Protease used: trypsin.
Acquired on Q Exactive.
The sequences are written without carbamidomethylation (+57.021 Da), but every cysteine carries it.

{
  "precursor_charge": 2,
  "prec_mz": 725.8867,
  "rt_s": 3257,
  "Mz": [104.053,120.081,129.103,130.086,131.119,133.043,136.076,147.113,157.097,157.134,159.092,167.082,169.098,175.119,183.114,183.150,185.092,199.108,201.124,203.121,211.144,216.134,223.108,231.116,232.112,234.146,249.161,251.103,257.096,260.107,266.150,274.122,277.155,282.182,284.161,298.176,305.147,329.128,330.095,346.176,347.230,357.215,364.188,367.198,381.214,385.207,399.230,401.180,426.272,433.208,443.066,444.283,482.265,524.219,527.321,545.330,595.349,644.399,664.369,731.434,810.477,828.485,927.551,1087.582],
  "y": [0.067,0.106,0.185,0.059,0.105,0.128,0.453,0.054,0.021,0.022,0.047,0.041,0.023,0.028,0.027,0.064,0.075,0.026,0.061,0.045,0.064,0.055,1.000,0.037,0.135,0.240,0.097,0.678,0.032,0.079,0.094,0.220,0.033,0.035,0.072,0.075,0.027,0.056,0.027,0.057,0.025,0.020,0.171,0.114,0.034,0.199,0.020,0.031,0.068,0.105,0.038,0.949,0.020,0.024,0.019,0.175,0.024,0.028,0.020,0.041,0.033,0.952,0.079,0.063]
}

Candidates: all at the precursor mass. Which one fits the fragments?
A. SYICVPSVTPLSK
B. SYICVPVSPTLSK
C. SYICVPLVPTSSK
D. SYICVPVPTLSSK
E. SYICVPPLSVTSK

A fits best. Matched b and y ion counts: 13 for A, 11 for B, 9 for C, 9 for D and 9 for E.

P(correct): 99%
Marked peaks:
129.103  y1-H2O
130.086  y1-NH3
133.043  immonium C(cam)
136.076  immonium Y
147.113  y1
157.097  internal PS-CO
167.082  internal PS-H2O
183.114  internal VT-H2O
183.150  internal PL-CO
185.092  internal PS
199.108  internal TP
201.124  internal VT
211.144  internal PL
216.134  y2-H2O
223.108  a2
232.112  internal CV-CO
234.146  y2
249.161  internal YI-CO
251.103  b2
260.107  internal CV
266.150  internal VPS-H2O
274.122  internal IC
277.155  internal YI
284.161  internal VPS
298.176  internal VTP
346.176  b3-H2O
347.230  y3
357.215  y7-H2O++
364.188  b3
385.207  internal PSVT
426.272  y4-H2O
444.283  y4
482.265  internal PSVTP
524.219  b4
527.321  y5-H2O
545.330  y5
595.349  internal PSVTPL
644.399  y6
731.434  y7
810.477  y8-H2O
828.485  y8
927.551  y9
1087.582  y10